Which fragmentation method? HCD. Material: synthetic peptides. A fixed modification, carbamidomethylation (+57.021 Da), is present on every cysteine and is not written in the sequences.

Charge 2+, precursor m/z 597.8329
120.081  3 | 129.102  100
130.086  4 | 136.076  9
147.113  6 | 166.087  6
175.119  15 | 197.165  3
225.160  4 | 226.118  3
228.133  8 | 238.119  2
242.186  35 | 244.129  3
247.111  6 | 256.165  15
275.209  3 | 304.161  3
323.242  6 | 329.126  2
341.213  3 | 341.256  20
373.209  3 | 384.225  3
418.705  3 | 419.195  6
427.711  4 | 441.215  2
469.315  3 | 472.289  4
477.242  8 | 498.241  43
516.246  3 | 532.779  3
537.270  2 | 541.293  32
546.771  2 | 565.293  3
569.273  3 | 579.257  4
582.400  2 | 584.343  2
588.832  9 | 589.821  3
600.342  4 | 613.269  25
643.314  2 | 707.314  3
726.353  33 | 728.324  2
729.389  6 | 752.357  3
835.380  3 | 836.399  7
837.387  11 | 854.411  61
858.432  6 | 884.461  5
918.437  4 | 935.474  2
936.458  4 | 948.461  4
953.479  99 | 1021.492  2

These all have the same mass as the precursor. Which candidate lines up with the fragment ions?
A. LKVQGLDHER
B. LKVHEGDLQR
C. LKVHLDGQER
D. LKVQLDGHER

D, peptide LKVQLDGHER. Counting the matched b and y ions gives 12 for A, 8 for B, 9 for C and 15 for D.

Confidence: 0.99
Annotated peaks:
175.119	y1
304.161	y2
441.215	y3
498.241	y4
613.269	y5
726.353	y6
854.411	y7
427.711	y7^2
953.479	y8
477.242	y8^2
541.293	y9^2
242.186	b2
341.256	b3
469.315	b4
582.400	b5
836.399	y7-H2O
837.387	y7-NH3
418.705	y7-H2O^2
419.195	y7-NH3^2
935.474	y8-H2O
936.458	y8-NH3
532.779	y9-NH3^2
225.160	b2-NH3
323.242	b3-H2O
588.832	precursor-H2O^2
228.133	int. VQ